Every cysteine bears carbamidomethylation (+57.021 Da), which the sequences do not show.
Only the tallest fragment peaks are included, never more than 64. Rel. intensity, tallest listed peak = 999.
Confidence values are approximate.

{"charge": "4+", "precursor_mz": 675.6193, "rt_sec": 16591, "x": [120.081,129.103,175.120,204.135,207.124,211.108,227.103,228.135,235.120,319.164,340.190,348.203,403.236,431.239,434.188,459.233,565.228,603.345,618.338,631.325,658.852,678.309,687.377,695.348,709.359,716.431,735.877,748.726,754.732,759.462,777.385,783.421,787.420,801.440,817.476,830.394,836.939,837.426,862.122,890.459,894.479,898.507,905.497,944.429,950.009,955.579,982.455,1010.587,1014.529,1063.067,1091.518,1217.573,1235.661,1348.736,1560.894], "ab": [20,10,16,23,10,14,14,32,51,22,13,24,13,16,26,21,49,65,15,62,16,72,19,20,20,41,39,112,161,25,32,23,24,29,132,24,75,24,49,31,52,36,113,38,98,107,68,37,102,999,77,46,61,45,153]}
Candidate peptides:
  VQLPHPEILSVLRPDDIVLMDDGK (99%)
Modified residues: none | Formula: C120H199N31O37S | Calculated monoisotopic mass: 2698.4364 Da | Explained intensity: 60% | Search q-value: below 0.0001 | Source protein: pyruvate kinase (BN1205_105190, B6KVA2) | Residues: 449-472 | Organism: Toxoplasma gondii | Observed mass: 2698.448 Da | Residues the ladder does not order: V1-Q2, L3-P4, S10-R13, P14-D16, G23-K24
Marked peaks: y1-18 (129.103), y2 (204.135), int. PH-28 (207.124), b2-17 (211.108), int. PE (227.103), b2 (228.135), int. PH (235.120), y3 (319.164), int. PEI (340.190), int. LPH (348.203), y4 (434.188), y5 (565.228), y6 (678.309), y20(3+) (754.732), y7 (777.385), b7-18 (783.421), b7 (801.440), y15(2+) (836.939), y8 (890.459), b16(2+) (905.497), y17(2+) (950.009), b9-17 (1010.587), y18(2+) (1014.529), y19(2+) (1063.067), y11 (1217.573)

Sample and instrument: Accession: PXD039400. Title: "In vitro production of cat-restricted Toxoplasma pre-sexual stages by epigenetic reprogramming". Species in the dataset: Homo sapiens and Toxoplasma gondii RH. Sample conditions: strain: RH AP2XII-1 mAID / AP2XI-2 mAID; material: infected human foreskin fibroblast cells; genotype: AP2XII-1 and AP2XI-2 conditional double knockdown (auxin-inducible degron); treatment: indole-3-acetic acid (AP2 depletion); time: 48 h; medium: DMEM with 10% fetal bovine serum. Protein digestion was performed with trypsin. The peptides were measured on Q Exactive HF.